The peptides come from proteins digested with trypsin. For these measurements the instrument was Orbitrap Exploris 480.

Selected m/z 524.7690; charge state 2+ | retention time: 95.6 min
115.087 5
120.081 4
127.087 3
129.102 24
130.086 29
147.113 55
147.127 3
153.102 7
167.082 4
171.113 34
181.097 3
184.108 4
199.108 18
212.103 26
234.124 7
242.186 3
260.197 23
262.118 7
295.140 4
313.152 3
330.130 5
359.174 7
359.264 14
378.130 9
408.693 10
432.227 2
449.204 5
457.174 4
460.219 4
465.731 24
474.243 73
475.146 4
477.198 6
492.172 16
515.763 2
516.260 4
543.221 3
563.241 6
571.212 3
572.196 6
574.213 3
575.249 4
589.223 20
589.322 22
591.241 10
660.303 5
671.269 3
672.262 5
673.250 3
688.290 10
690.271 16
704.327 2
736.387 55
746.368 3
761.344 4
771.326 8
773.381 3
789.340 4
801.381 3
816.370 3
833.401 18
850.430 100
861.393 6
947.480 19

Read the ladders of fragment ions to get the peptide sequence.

The precursor appears at m/z 524.7690 with charge 2+; its neutral mass is 1047.523 Da.

From a start of water plus a proton (19.018), the y ions read from the C-terminal end:
y1 147.113: +128.095 = K
y2 260.197: +113.084 = L/I
y3 359.264: +99.067 = V
y5 589.322: +230.058 = a gap consistent with D + D
y6 736.387: +147.065 = F
y7 850.430: +114.043 = N
y8 947.480: +97.050 = P
From the end of the y ladder to the whole peptide (MH+): 101.05 = T

b ions: N-terminus first, starting mass one proton (1.007):
b2 199.108: +198.101 = a gap (could be P + T, in either order)
b3 313.152: +114.044 = N
b4 460.219: +147.067 = F
b5 575.249: +115.030 = D
b6 690.271: +115.022 = D
b7 789.340: +99.069 = V
From the final b ion to the full peptide (MH+, water subtracted): 241.18 = a gap (could be K + L/I, in either order)

The spectrum matches TPNFDDVLK, whose calculated mass is 1047.524 Da. The masses do not tell L from I, so that choice is not read from the ladders.

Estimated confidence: 99%
Labelled peaks: {"120.081": "immonium F", "129.102": "y1-H2O", "130.086": "y1-NH3", "147.113": "y1", "171.113": "a2", "181.097": "b2-H2O", "184.108": "int. PN-CO", "199.108": "b2", "212.103": "int. PN", "234.124": "int. NF-CO", "242.186": "y2-H2O", "260.197": "y2", "262.118": "int. NF", "295.140": "b3-H2O", "313.152": "b3", "330.130": "int. DDV", "359.264": "y3", "378.130": "int. FDD", "432.227": "a4", "460.219": "b4", "465.731": "y8-NH3^2+", "474.243": "y8^2+", "477.198": "int. FDDV", "492.172": "int. NFDD", "515.763": "parent-H2O^2+", "516.260": "parent-NH3^2+", "575.249": "b5", "589.223": "int. PNFDD", "589.322": "y5", "672.262": "b6-H2O", "673.250": "b6-NH3", "688.290": "int. PNFDDV", "690.271": "b6", "736.387": "y6", "761.344": "a7", "771.326": "b7-H2O", "789.340": "b7", "833.401": "y7-NH3", "850.430": "y7", "947.480": "y8"}